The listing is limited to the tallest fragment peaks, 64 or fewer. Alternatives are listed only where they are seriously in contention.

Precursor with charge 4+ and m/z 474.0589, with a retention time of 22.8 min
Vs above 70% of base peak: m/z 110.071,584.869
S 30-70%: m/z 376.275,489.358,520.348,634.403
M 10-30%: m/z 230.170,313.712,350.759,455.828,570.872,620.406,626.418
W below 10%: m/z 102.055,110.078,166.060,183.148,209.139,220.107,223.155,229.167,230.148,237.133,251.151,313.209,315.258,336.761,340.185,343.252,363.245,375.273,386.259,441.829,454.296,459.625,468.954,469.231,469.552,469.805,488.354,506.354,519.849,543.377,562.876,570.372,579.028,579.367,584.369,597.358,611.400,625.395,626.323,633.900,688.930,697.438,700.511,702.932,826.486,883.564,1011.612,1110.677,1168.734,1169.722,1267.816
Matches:
  [+229.1629]-IK[+229.1629]PLEEVHIK[+229.1629] (confidence 99%)
Calculated monoisotopic mass: 1892.2068 Da | Mass error: -0.1 ppm | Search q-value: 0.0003 | Observed mass: 1892.206 Da
Labelled peaks: y1 = 376.275, y2 = 489.358, y3 = 626.418, y3 2+ = 313.712, y4 2+ = 363.245, y8 2+ = 597.358, b1 = 343.252, b2 = 700.511, b2 2+ = 350.759, b4 2+ = 455.828, b5 2+ = 520.348, b6 = 1168.734, b6 2+ = 584.869, b7 2+ = 634.403, b8 2+ = 702.932, b8 3+ = 468.954, b7-H2O 2+ = 625.395, a1 = 315.258, precursor-H2O 4+ = 469.552, precursor-NH3 4+ = 469.805, internal VH-CO = 209.139, internal HI-CO = 223.155, internal VH = 237.133, internal HI = 251.151, internal PLE = 340.185, internal PLEE = 469.231, internal K[+229.1629]PLE = 697.438, imm E = 102.055, imm H = 110.071, intact tag = 230.170

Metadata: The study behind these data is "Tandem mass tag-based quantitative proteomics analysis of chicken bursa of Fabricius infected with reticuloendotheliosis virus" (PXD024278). Sample from Gallus gallus. Conditions of this sample: strain: specific-pathogen-free chicken; material: bursa of Fabricius; fraction: 8. Enzyme used for proteolysis: trypsin. Mass spectrometer: Q Exactive Plus. Fragmentation method: HCD.